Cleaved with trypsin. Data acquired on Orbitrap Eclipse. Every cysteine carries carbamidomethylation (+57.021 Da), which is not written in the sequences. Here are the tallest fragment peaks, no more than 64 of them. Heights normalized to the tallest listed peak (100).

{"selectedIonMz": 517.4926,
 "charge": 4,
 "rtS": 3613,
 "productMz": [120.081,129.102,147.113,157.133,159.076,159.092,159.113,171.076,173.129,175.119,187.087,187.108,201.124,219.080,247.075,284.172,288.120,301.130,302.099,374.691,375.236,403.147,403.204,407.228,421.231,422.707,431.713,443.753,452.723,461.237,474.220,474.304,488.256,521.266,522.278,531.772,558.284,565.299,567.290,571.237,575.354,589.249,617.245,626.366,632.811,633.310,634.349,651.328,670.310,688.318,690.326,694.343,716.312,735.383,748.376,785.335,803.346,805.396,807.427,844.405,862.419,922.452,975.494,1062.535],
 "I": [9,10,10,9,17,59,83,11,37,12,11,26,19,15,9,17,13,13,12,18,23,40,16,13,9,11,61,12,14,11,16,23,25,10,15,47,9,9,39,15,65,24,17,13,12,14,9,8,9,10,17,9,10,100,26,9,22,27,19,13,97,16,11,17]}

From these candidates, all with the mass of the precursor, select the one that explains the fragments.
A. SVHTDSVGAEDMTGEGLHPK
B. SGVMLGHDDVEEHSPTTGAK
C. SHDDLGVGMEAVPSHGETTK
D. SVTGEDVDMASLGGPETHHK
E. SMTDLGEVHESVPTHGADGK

Best fit: D

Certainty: near certain
Peak identities:
mz,ion
147.113,y_1
284.172,y_2
421.231,y_3
522.278,y_4
651.328,y_5
748.376,y_6
374.691,y_6²⁺
805.396,y_7
403.204,y_7²⁺
862.419,y_8
431.713,y_8²⁺
975.494,y_9
488.256,y_9²⁺
1062.535,y_10
531.772,y_10²⁺
567.290,y_11²⁺
632.811,y_12²⁺
690.326,y_13²⁺
187.108,b_2
474.220,b_5
589.249,b_6
688.318,b_7
803.346,b_8
129.102,y_1-H2O
633.310,y_5-H2O
844.405,y_8-H2O
422.707,y_8-H2O²⁺
558.284,y_11-H2O²⁺
571.237,b_6-H2O
670.310,b_7-H2O
785.335,b_8-H2O
159.113,a_2
159.076,int(TG)
173.129,int(VT-CO)
201.124,int(VT)
219.080,int(DM-CO)
247.075,int(DM)
288.120,int(TGE)
302.099,int(GED)
403.147,int(TGED)
Probable co-eluting peptide: GGWCTVTVR/2 at m/z 518.26, with y_1 175.119, b_3 301.130, y_3 375.236, y_4 474.304, y_5 575.354, y_6 735.383